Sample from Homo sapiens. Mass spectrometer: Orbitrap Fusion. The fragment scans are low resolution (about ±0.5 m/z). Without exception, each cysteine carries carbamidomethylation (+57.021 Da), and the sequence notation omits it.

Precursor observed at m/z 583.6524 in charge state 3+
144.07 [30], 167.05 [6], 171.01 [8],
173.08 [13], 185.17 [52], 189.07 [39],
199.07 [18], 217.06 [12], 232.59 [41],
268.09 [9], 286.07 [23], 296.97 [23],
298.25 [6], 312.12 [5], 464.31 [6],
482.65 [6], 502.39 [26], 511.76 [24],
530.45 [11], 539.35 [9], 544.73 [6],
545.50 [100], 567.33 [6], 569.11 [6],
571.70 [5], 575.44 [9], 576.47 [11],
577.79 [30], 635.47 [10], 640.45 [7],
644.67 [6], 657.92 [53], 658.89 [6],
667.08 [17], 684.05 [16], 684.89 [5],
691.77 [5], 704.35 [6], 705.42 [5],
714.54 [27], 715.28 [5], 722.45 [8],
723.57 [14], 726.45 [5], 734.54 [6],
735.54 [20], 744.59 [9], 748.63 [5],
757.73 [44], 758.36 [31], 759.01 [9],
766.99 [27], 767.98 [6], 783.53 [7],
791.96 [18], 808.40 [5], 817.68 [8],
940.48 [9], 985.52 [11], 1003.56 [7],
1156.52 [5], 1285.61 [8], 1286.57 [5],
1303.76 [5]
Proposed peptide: DTSLYR[Label:13C(6)15N(4)]PALEELR[Label:13C(6)15N(4)]R[Label:13C(6)15N(4)], high, 99%
Formula: C56[13C]18H123N11[15N]12O24
Calculated mass: 1747.9359 Da
Explained intensity: 59%
Bonds covered: 9 of 13
Precursor neutral mass: 1747.935 Da
Residues whose order the peaks leave open: Y5-R6, P7-L9, L12-R13
Annotation: y1 = 185.17 | a2 = 189.07 | b2-H2O = 199.07 | b2 = 217.06 | y3++ = 232.59 | b3-H2O = 286.07 | y3 = 464.31 | y8++ = 502.39 | y12+++ = 511.76 | y13+++ = 545.50 | y4-H2O = 575.44 | y9-H2O++ or y4-NH3 = 576.47 | prec-H2O+++ = 577.79 | y10-H2O++ = 657.92 | y10++ = 667.08 | y5-H2O = 704.35 | y11-H2O++ = 714.54 | y5 = 722.45 | y11++ = 723.57 | y12++ = 766.99 | y8-H2O = 985.52 | y8 = 1003.56 | b10 = 1156.52 | b11 = 1285.61 | b11 M+1 = 1286.57